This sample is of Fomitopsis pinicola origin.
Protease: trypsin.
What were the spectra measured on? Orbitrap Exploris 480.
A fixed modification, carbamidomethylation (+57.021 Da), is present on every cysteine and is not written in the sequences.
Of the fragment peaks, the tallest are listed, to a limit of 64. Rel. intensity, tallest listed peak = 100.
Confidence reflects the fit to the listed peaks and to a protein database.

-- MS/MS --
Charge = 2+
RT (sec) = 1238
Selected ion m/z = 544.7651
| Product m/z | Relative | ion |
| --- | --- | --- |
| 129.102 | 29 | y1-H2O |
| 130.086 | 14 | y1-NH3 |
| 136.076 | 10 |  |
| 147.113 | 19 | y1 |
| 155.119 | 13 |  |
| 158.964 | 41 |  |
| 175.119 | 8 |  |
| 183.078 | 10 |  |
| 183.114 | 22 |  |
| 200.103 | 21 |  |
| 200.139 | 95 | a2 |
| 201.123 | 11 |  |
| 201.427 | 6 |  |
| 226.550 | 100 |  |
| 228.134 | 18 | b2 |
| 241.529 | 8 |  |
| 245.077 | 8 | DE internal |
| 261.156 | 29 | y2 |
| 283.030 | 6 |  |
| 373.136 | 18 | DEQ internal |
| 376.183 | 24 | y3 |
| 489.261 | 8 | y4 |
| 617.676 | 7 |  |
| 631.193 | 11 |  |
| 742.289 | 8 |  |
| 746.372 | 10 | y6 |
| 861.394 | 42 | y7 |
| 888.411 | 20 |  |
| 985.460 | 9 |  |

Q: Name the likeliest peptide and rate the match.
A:
- NLDEQIDNK (0.99)

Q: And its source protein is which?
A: Polyadenylate-binding protein (DAEQUDRAFT_725779, A0A165R0Q2, Daedalea quercina), residues 137 to 145; number of other genes with the same peptide: 1.